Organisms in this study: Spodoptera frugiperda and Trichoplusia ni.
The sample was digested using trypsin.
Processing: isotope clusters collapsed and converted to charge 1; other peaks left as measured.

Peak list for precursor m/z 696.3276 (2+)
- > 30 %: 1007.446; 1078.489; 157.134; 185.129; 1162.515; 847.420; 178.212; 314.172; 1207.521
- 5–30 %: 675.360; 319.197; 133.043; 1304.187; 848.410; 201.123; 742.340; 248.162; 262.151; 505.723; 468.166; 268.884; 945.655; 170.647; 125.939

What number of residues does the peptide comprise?
Length: 13 residues.

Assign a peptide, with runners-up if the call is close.
ALEAC[+57.0215]GDENLATK
Posterior probability: 99%

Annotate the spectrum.
248.162 (y2 +TK), 319.197 (y3 +A), 675.360 (y6 +ENL), 847.420 (y8 +GD), 1007.446 (y9 +C[+57.0215]), 1078.489 (y10 +A), 1207.521 (y11 +E), 185.129 (b2 +AL), 314.172 (b3 +E), 157.134 (a2), 133.043 (immonium C(cam))

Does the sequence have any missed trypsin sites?
None were missed.